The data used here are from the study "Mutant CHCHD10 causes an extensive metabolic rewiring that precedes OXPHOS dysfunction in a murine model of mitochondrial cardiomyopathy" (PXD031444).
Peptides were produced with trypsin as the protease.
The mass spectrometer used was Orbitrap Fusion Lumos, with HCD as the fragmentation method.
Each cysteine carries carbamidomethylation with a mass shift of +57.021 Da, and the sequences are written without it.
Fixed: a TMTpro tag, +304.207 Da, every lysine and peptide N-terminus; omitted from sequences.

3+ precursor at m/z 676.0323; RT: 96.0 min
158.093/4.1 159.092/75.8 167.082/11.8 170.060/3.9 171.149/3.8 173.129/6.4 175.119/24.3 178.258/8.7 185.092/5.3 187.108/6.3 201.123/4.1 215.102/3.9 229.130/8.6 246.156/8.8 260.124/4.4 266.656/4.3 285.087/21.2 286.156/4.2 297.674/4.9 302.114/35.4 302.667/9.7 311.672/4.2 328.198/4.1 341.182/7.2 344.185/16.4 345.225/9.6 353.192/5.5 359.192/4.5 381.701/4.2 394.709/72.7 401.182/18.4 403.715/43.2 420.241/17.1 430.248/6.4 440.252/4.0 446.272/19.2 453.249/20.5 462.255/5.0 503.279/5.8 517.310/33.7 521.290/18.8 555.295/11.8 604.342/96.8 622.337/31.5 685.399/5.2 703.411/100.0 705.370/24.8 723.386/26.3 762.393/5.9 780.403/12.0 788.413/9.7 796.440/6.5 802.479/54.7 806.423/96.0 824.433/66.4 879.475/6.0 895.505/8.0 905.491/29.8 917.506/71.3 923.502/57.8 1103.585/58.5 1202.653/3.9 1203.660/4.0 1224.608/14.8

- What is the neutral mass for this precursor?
  2025.075 Da, the result of (m/z minus 1.00728) times 3.

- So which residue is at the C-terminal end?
  The residue is arginine (R).

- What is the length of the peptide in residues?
  It has 16 residues.

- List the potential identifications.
  DTTTTVWDVVSATVAR - 0.99

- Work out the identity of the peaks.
  y1-NH3 = 158.093, immonium W = 159.092, TV-CO internal = 173.129, y1 = 175.119, VS internal = 187.108, TV internal = 201.123, DV internal = 215.102, y2-NH3 = 229.130, y2 = 246.156, SAT internal = 260.124, VW internal = 286.156, WD internal = 302.114, y3-NH3 = 328.198, y3 = 345.225, VSAT internal = 359.192, VWD internal = 401.182, b1 = 420.241, y4 = 446.272, b2-H2O = 503.279, y5 = 517.310, b2 = 521.290, y6 = 604.342, b3 = 622.337, y7-H2O = 685.399, y7 = 703.411, b4-H2O = 705.370, b4 = 723.386, a5 = 796.440, y8 = 802.479, b5-H2O = 806.423, b5 = 824.433, a6 = 895.505, b6-H2O = 905.491, y9 = 917.506, b6 = 923.502, y10 = 1103.585, y11 = 1202.653, y11 isotope = 1203.660, b8 = 1224.608

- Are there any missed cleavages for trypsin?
  Missed cleavages: none.

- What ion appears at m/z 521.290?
  m/z: 521.290 | Ion: b2 | Description: the first 2 residues (DT), charge 1+

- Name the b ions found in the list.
  b1, b2, b3, b4, b5, b6 and b8.